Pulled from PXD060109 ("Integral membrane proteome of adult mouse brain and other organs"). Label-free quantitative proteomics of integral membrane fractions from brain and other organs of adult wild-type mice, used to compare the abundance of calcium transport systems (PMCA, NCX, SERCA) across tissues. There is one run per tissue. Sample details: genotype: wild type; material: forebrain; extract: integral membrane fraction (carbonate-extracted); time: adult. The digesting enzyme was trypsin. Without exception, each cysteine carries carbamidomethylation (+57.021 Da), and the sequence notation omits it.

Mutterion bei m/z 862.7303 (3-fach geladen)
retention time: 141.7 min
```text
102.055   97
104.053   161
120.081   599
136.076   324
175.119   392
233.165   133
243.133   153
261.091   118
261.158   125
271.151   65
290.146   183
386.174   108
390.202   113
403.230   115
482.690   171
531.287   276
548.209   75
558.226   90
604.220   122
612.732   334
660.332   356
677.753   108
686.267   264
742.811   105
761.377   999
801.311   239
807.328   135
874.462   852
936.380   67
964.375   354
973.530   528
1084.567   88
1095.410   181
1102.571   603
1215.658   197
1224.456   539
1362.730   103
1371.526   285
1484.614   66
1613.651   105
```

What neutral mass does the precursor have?
2585.169 Da, obtained as 3 × (m/z − 1.00728).

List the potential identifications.
NRN(+0.98)GDENYMEFLEVLTEQLDR
Match confidence: very likely, 95%

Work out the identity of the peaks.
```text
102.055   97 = imm(E)
104.053   161 = imm(M)
120.081   599 = imm(F)
136.076   324 = imm(Y)
175.119   392 = y1
233.165   133 = internal-FL-CO
243.133   153 = internal-LE
261.091   118 = internal-ME
261.158   125 = internal-FL
271.151   65 = b2
290.146   183 = y2
386.174   108 = b3
390.202   113 = internal-EFL
403.230   115 = y3
482.690   171 = b8++
531.287   276 = y4
548.209   75 = b9++
558.226   90 = b5
604.220   122 = b10-NH3++
612.732   334 = b10++
660.332   356 = y5
677.753   108 = b11-NH3++
686.267   264 = b11++
742.811   105 = b12++
761.377   999 = y6
801.311   239 = b7
807.328   135 = b13++
874.462   852 = y7
936.380   67 = a8
964.375   354 = b8
973.530   528 = y8
1084.567   88 = y9-H2O
1095.410   181 = b9
1102.571   603 = y9
1215.658   197 = y10
1224.456   539 = b10
1362.730   103 = y11
1371.526   285 = b11
1484.614   66 = b12
1613.651   105 = b13
```